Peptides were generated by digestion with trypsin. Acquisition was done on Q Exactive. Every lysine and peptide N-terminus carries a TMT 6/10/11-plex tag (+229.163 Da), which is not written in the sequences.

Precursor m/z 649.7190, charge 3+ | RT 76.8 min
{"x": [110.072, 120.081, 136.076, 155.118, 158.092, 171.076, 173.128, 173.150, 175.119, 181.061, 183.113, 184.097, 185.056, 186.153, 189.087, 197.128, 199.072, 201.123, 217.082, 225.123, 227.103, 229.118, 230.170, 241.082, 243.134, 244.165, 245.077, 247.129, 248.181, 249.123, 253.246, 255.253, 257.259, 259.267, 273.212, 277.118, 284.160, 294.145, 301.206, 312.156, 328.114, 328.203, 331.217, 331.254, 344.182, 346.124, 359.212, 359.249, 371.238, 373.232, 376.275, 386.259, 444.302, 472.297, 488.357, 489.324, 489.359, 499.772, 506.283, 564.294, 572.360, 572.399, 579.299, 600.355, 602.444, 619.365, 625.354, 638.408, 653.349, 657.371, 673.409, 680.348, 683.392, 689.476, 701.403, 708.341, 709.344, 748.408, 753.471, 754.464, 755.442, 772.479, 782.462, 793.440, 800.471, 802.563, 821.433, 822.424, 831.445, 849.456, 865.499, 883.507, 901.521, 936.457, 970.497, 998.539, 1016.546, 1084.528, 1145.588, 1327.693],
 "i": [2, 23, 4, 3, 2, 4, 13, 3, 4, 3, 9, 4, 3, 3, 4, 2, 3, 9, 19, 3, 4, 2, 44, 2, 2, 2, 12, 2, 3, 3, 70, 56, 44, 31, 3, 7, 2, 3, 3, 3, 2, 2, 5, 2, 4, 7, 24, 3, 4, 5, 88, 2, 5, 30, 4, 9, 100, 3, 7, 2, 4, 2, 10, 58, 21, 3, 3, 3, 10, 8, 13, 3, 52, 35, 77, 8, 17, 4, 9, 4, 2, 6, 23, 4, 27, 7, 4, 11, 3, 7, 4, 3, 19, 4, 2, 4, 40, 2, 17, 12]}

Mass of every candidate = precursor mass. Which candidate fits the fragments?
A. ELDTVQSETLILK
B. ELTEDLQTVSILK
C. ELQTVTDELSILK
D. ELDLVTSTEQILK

Answer: C

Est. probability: 99%
Fragment ions:
| m/z | ion |
|---|---|
| 173.128 | internal-TV-CO |
| 183.113 | internal-TV-H2O |
| 189.087 | internal-TD-CO |
| 199.072 | internal-TD-H2O |
| 201.123 | internal-TV |
| 217.082 | internal-TD |
| 225.123 | internal-EL-H2O |
| 230.170 | intact tag |
| 243.134 | internal-EL |
| 245.077 | internal-DE |
| 328.114 | internal-TDE-H2O |
| 331.217 | a1 |
| 346.124 | internal-TDE |
| 359.212 | b1 |
| 359.249 | y1-NH3 |
| 376.275 | y1 |
| 444.302 | a2 |
| 472.297 | b2 |
| 489.359 | y2 |
| 572.360 | a3 |
| 600.355 | b3 |
| 602.444 | y3 |
| 673.409 | a4 |
| 683.392 | b4-H2O |
| 689.476 | y4 |
| 701.403 | b4 |
| 772.479 | a5 |
| 782.462 | b5-H2O |
| 800.471 | b5 |
| 802.563 | y5 |
| 883.507 | b6-H2O |
| 901.521 | b6 |
| 998.539 | b7-H2O |
| 1016.546 | b7 |
| 1145.588 | b8 |
| 1327.693 | b10-H2O |